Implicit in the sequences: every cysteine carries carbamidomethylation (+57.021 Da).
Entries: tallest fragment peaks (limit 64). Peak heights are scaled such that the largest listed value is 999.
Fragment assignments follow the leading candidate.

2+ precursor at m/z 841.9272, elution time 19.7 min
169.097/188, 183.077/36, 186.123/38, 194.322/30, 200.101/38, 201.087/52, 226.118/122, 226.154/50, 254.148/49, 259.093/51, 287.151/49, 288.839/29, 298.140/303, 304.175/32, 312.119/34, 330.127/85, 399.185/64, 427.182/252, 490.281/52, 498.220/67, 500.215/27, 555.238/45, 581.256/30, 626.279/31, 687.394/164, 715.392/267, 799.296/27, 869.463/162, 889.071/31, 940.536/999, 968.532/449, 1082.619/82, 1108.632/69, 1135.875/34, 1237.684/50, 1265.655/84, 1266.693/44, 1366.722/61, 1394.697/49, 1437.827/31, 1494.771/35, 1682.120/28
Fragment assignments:
304.18 b2 +FR
490.28 b4 +VS
715.39 b6 +PQ
869.46 b8 +PG
968.53 b9 +V
1265.66 b12 +PAE
1394.70 b13 +E
200.10 y3-H2O
287.15 b2-NH3
687.39 a6
940.54 a9
254.15 internal PGV
298.14 internal PAE
312.12 internal AEE-H2O
330.13 internal AEE
427.18 internal PAEE
498.22 internal PAEEA
555.24 internal PAEEAG
Best match: FRVSPQPGVPAEEAGAA
Assignment confidence: 0.90
PTMs: none
Mass error: -1.5 ppm
Explained intensity: 72%
Cleavages seen: 7 of 16
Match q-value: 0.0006
Residues the ladder does not order: F1-R2, V3-S4, P5-Q6, P7-G8, P10-E12, A14-A17

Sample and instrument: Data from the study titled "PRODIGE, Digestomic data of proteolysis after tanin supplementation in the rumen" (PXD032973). The biological source of the sample is Medicago x varia. Protease digestion: not performed.